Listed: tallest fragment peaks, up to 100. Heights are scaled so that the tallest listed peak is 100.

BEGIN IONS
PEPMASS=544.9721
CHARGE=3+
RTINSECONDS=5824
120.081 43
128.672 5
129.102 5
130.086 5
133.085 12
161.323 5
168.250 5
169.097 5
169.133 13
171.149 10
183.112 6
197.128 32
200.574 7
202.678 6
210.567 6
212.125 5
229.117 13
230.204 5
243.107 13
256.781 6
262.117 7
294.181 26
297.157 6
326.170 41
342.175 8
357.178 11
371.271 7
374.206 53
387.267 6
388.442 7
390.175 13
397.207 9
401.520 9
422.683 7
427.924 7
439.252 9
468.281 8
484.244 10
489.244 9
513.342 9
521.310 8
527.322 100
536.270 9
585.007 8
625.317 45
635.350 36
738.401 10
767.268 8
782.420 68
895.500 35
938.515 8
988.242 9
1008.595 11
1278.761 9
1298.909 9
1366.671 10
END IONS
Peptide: LDAPVEILFNQVFK
Probability correct: 0.99
Monoisotopic mass: 1631.8923 Da
Precursor mass error: +1.3 ppm
Share of listed intensity explained: 50%
Bonds covered: 9 of 13
Source protein: Uncharacterized protein (THSYN_14540, A0A2K8UAF3)
Protein positions: 183-196
Fragment annotation: immonium F 120.081 | y(1)-H2O 129.102 | y(1)-NH3 130.086 | y(3)²⁺ 197.128 | b(2) 229.117 | y(2) 294.181 | internal-PVE 326.170 | internal-NQV 342.175 | internal-FNQ 390.175 | b(4) 397.207 | internal-PVEI 439.252 | internal-FNQV 489.244 | y(4) 521.310 | b(6) 625.317 | y(5) 635.350 | b(7) 738.401 | y(6) 782.420 | y(7) 895.500 | y(8) 1008.595

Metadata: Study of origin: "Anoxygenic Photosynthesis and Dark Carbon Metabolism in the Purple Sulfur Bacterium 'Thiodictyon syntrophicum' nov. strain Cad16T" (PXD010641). The sample comes from Candidatus Thiodictyon syntrophicum str. Cad16. Recorded for this sample: strain: Cad16T; genome: GCA_002813775.1; material: cells from in situ dialysis bag culture; medium: autotrophic Pfennig's medium II; setting: Lake Cadagno chemocline, in situ. Protein cleavage by trypsin. MS2 spectra: HCD, acquired on Q Exactive.